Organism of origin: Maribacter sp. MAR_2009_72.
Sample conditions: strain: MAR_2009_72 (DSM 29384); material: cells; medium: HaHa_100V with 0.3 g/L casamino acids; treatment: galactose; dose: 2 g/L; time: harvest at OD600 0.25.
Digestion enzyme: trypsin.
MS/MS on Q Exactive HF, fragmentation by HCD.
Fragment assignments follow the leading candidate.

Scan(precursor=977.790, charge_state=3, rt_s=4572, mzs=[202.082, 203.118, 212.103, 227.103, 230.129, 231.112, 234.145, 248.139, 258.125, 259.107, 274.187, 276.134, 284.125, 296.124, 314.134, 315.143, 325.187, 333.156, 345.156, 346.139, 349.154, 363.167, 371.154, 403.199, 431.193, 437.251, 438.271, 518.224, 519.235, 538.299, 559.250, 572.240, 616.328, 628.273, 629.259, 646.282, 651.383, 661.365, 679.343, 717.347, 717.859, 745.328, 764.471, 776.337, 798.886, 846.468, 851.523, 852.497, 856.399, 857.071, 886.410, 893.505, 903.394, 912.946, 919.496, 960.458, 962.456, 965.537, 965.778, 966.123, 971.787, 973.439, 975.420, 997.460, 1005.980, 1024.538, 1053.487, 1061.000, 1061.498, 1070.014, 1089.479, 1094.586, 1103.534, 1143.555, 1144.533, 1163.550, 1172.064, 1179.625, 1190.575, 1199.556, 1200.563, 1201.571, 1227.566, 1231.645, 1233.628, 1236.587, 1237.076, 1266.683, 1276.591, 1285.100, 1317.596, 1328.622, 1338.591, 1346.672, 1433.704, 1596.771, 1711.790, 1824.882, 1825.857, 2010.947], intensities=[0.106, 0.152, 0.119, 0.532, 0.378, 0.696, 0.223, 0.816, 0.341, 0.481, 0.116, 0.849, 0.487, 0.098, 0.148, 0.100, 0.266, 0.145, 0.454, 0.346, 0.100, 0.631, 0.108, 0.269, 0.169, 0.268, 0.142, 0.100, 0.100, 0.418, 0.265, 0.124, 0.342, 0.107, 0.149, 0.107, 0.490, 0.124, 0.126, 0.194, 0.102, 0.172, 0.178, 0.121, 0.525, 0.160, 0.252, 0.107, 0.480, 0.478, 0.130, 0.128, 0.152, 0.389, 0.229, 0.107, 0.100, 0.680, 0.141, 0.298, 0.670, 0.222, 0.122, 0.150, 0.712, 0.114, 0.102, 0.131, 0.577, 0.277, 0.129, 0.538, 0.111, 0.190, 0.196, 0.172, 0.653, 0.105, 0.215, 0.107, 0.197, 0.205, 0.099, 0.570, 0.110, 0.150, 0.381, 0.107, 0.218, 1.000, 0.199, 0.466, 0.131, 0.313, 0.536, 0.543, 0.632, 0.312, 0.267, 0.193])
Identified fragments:
y2 +VR: 274.187
y3 +Y: 437.251
y4 +T: 538.299
y5 +L: 651.383
y6 +I: 764.471
y8 +NS: 965.537
y9 +E: 1094.586
y10 +H: 1231.645
y10++: 616.328
y11 +D: 1346.672
y12 +S: 1433.704
y12++: 717.347
y13 +Y: 1596.771
y13++: 798.886
y14 +D: 1711.790
y14++: 856.399
y15 +I: 1824.882
y15++: 912.946
y16 +W: 2010.947
y16++: 1005.980
y17++ +Q: 1070.014
y18++ +F: 1143.555
y19++ +G: 1172.064
y20++ +E: 1236.587
y21++ +P: 1285.100
y21+++: 857.071
y22++ +S: 1328.622
b2 +QF: 276.134
b3 +S: 363.167
b6 +PEG: 646.282
y16-NH3++: 997.460
y17-H2O++: 1061.000
y17-NH3++: 1061.498
y19-NH3++: 1163.550
y20-H2O++: 1227.566
y21-NH3++: 1276.591
b2-H2O: 258.125
b2-NH3: 259.107
b3-H2O: 345.156
b3-NH3: 346.139
b5-NH3: 572.240
b6-H2O: 628.273
b6-NH3: 629.259
b7-NH3: 776.337
b8-H2O: 903.394
b9-H2O: 1089.479
b11-H2O: 1317.596
b16-NH3++: 975.420
a2: 248.139
prec-H2O+++: 971.787
int NS: 202.082
int PE: 227.103
int PEG: 284.125
int SPE-H2O: 296.124
int SPE: 314.134
int GFQ: 333.156
int SPEG: 371.154
int PEGF: 431.193
int GFQW: 519.235
int PEGFQ: 559.250
int PEGFQW: 745.328
Candidate: QFSPEGFQWIDYSDHENSILTYVR - 99%
Theoretical neutral mass: 2930.3511 Da; Intensity explained: 75%; Bonds covered: 20 of 23; Neutral mass: 2930.348 Da